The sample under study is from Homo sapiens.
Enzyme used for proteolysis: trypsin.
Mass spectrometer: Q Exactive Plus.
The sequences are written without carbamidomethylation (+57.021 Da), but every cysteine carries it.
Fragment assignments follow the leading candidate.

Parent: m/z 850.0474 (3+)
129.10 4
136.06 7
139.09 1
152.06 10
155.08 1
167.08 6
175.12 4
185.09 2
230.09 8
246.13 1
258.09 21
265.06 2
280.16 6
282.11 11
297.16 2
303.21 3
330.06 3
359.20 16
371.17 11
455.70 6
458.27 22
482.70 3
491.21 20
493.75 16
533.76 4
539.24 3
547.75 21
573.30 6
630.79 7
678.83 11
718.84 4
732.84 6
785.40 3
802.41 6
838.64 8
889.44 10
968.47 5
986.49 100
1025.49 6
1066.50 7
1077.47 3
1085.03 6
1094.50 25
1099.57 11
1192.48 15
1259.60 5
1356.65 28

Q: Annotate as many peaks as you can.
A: 175.12 (y1+), 359.20 (y3+), 458.27 (y4+), 573.30 (y5+), 889.44 (y8+), 986.49 (y9+), 493.75 (y9++), 1099.57 (y10+), 1259.60 (y11+), 1356.65 (y12+), 678.83 (y12++), 1085.03 (y19++), 265.06 (b2+), 1192.48 (b10+), 968.47 (y9-H2O+), 167.08 (b2-H3PO4+), 282.11 (b3-H3PO4+), 455.70 (b8-H3PO4++), 491.21 (b9-H3PO4++), 1094.50 (b10-H3PO4+), 547.75 (b10-H3PO4++), 732.84 (b13-H3PO4++), 185.09 (internal PS), 230.09 (internal PC-CO), 258.09 (internal PC), 297.16 (internal PQA), 371.17 (internal LPC)

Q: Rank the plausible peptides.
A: S(+79.97)PDSCRPQALPCLPSTQDVPSR
Posterior probability: 0.99